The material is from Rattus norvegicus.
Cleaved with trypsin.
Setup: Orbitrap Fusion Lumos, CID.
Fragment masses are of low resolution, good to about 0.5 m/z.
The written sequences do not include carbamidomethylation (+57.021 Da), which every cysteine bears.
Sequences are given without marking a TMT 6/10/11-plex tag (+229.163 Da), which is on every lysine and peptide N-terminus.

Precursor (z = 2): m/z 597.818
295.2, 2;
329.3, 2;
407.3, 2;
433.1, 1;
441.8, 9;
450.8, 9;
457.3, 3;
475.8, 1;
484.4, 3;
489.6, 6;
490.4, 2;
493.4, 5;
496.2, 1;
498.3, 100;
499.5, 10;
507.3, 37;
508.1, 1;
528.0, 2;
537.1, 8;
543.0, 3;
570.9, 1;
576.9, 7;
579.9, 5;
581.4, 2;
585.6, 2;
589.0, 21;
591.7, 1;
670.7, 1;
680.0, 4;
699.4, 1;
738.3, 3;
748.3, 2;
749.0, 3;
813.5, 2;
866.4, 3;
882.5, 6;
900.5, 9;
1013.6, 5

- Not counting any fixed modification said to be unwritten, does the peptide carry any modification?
  No.

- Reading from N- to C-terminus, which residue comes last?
  Tyrosine (Y)

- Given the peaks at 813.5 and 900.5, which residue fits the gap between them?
  Observed 87.0, residue mass 87.0, matched to serine (S).

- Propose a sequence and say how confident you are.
  VQAGNNSLY (0.99)

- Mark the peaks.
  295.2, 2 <y_2>;
329.3, 2 <b_1>;
407.3, 2 <unknown>;
433.1, 1 <unknown>;
441.8, 9 <unknown>;
450.8, 9 <unknown>;
457.3, 3 <b_2>;
475.8, 1 <unknown>;
484.4, 3 <unknown>;
489.6, 6 <unknown>;
490.4, 2 <unknown>;
493.4, 5 <unknown>;
496.2, 1 <unknown>;
498.3, 100 <unknown>;
499.5, 10 <unknown>;
507.3, 37 <unknown>;
508.1, 1 <unknown>;
528.0, 2 <unknown>;
537.1, 8 <unknown>;
543.0, 3 <unknown>;
570.9, 1 <unknown>;
576.9, 7 <unknown>;
579.9, 5 <unknown>;
581.4, 2 <unknown>;
585.6, 2 <unknown>;
589.0, 21 <prec-18^2>;
591.7, 1 <unknown>;
670.7, 1 <unknown>;
680.0, 4 <unknown>;
699.4, 1 <unknown>;
738.3, 3 <y_7>;
748.3, 2 <unknown>;
749.0, 3 <unknown>;
813.5, 2 <b_6>;
866.4, 3 <y_8>;
882.5, 6 <b_7-18>;
900.5, 9 <b_7>;
1013.6, 5 <b_8>

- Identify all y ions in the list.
  y2, y7 and y8.

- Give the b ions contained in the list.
  b1, b2, b6, b7 and b8.